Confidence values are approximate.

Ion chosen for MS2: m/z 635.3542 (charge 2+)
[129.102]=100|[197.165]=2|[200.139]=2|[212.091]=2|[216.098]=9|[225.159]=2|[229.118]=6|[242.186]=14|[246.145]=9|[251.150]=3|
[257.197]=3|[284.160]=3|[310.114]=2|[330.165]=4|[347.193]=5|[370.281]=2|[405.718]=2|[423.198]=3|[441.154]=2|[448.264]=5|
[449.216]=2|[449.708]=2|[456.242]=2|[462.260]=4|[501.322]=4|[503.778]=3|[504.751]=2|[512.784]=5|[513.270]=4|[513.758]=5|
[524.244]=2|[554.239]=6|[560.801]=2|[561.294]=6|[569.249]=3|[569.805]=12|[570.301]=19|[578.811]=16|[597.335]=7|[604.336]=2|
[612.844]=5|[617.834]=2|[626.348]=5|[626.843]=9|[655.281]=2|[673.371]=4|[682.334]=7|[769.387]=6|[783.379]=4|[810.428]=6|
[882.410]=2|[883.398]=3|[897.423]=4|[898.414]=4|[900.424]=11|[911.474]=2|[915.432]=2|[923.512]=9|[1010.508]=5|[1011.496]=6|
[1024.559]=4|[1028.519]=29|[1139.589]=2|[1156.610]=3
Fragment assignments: int. TN at 216.098 | b2-NH3 at 225.159 | y2-NH3 at 229.118 | b2 at 242.186 | y2 at 246.145 | int. HL at 251.150 | int. KK at 257.197 | int. GDH at 310.114 | y3-NH3 at 330.165 | y3 at 347.193 | b3 at 370.281 | b7++ at 405.718 | int. GDHL at 423.198 | int. MGDH at 441.154 | b8++ at 462.260 | b4 at 501.322 | b9-H2O++ at 503.778 | b9++ at 512.784 | b10-H2O++ at 560.801 | b10-NH3++ at 561.294 | b10++ at 569.805 | y10-NH3++ at 570.301 | y10++ at 578.811 | y5 at 597.335 | parent-H2O++ at 626.348 | parent-NH3++ at 626.843 | b6 at 673.371 | y7 at 769.387 | b7 at 810.428 | y8-H2O at 882.410 | y8-NH3 at 883.398 | y8 at 900.424 | b8 at 923.512 | y9-H2O at 1010.508 | y9-NH3 at 1011.496 | b9 at 1024.559 | y9 at 1028.519 | y10-NH3 at 1139.589 | y10 at 1156.610
What it could be: {"IKKMGDHLTNL": "secure"}
Modifications: none
Molecular formula: C55H96N16O16S
Calculated monoisotopic mass: 1268.6911 Da
Mass error: +2.2 ppm
Explained intensity: 59%
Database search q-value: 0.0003
Precursor neutral mass: 1268.694 Da

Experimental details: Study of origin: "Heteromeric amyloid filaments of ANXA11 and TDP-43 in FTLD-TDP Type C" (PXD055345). Species sampled: Homo sapiens. Protein cleavage by chymotrypsin. Instrument: Q Exactive Plus, HCD.